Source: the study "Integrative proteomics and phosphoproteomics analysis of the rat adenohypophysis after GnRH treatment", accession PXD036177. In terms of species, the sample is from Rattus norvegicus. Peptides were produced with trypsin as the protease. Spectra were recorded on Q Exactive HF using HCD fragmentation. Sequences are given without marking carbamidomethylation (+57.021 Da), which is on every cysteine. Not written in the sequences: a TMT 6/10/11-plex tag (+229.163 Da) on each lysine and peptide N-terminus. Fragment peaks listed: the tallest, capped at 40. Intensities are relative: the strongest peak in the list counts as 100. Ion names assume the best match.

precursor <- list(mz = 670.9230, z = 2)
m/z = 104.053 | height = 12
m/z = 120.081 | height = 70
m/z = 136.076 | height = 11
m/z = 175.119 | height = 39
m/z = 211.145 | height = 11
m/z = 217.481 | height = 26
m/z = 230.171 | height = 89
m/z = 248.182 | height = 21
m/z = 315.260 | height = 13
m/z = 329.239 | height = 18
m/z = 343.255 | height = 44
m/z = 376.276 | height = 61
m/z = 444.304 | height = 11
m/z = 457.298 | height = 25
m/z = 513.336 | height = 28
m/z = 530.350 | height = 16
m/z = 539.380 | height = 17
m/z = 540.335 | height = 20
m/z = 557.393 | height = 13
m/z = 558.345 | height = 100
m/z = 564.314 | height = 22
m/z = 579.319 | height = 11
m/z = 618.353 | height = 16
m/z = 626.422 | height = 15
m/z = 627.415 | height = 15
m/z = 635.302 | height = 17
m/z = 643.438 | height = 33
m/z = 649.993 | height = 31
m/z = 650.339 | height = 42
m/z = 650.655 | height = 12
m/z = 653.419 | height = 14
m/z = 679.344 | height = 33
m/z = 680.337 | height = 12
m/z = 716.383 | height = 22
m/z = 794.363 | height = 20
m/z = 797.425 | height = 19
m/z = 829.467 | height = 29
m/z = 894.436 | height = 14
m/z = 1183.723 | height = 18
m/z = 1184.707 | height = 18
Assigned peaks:
120.081,Imm-F
230.171,cleaved tag
376.276,y1
444.304,b2
539.380,b3-H2O
557.393,b3
Candidates:
- TLLFFNK (leaning, 75%)
- LTLFFNK (doubtful, 5%)